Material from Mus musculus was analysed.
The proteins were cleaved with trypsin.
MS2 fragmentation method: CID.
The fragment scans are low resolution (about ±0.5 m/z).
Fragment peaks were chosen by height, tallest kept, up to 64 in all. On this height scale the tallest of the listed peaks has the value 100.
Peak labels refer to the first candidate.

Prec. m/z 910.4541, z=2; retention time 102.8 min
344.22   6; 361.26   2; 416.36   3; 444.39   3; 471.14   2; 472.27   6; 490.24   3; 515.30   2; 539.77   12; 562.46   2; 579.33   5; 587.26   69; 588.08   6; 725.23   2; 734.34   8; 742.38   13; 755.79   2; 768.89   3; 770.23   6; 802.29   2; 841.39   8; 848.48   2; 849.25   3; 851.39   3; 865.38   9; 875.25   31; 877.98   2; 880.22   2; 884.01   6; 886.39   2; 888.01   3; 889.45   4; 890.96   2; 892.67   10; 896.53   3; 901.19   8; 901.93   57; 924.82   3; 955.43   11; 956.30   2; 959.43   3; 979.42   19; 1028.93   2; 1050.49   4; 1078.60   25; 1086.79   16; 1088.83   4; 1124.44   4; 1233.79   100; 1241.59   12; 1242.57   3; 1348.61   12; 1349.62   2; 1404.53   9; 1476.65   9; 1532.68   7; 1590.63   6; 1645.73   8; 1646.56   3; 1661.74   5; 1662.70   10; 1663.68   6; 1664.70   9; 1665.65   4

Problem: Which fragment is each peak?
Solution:
y3	416.36
y4	579.33
y5	742.38
y6	841.39
y7	955.43
y9	1233.79
y10	1348.61
y11	1476.65
b1	344.22
b2	472.27
b3	587.26
b4	734.34
b5	865.38
b6	979.42
b7	1078.60
b8	1241.59
b9	1404.53
b10	1532.68
b11	1645.73
b5-17	848.48
a2	444.39
a7	1050.49
b3 13C	588.08
y7 13C	956.30
b8 13C	1242.57
y10 13C	1349.62
b11 13C	1646.56

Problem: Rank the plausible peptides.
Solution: [TMT6plex]-NQDFMNVYYQIR [very strong, 99%]

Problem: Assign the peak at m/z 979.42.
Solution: What appears at m/z 979.42 is b6, namely the first 6 residues (NQDFMN), charge 1+.

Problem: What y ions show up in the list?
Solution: y3, y4, y5, y6, y7, y9, y10 and y11.

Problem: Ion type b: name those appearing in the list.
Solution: b1, b2, b3, b4, b5, b6, b7, b8, b9, b10 and b11.

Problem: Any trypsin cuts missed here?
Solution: Missed cleavages: none.